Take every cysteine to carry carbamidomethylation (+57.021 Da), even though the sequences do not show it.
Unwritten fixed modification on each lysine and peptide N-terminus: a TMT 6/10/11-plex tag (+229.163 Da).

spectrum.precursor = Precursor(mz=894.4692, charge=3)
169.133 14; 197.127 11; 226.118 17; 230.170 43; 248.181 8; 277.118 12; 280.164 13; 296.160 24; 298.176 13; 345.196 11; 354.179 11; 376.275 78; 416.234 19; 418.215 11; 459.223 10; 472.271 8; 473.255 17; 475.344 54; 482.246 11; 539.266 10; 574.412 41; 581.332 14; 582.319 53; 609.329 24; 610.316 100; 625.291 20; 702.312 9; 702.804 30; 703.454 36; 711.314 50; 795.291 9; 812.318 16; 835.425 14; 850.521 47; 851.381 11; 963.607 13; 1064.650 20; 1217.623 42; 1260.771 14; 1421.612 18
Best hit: AN(deam)GHPQQNGDGDPVTLFEVVK
Conf.: 98%
Mods: deamidation on N2; Matched intensity: 83%; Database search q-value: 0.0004; Source protein: Cohesin subunit SA-1 (Stag1, Q9D3E6); Residues: 72-92; Organism: Mus musculus; Residues whose order the peaks leave open: A1-N2, P5-Q6, G9-D10, G11-D12, P13-V14
Annotated peaks:
169.133 14 internal PV-CO; 197.127 11 internal PV; 226.118 17 internal PQ; 230.170 43 whole tag; 248.181 8 unassigned; 277.118 12 internal FE; 280.164 13 internal PVT-H2O; 296.160 24 unassigned; 298.176 13 internal PVT; 345.196 11 unassigned; 354.179 11 internal PQQ; 376.275 78 y1+; 416.234 19 b2+; 418.215 11 b6++; 459.223 10 unassigned; 472.271 8 unassigned; 473.255 17 b3+; 475.344 54 y2+; 482.246 11 b7++; 539.266 10 b8++; 574.412 41 y3+; 581.332 14 unassigned; 582.319 53 a4+; 609.329 24 unassigned; 610.316 100 b4+; 625.291 20 b10++; 702.312 9 b12-H2O++; 702.804 30 b12-NH3++; 703.454 36 y4+; 711.314 50 b12++; 795.291 9 unassigned; 812.318 16 unassigned; 835.425 14 b6+; 850.521 47 y5+; 851.381 11 b15-NH3++; 963.607 13 y6+; 1064.650 20 y7+; 1217.623 42 unassigned; 1260.771 14 y9+; 1421.612 18 b12+

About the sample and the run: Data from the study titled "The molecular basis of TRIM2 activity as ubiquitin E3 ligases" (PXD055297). Organisms in this study: Homo sapiens and Mus musculus. Lysis, reduction/alkylation, SP3 trypsin digestion, TMT isobaric labelling, pooling, offline high pH reversed-phase fractionation; nanoLC C18 with DDA on Orbitrap Fusion Lumos, positive mode. Proteins were cut into peptides with trypsin. Tandem mass spectra were obtained by HCD.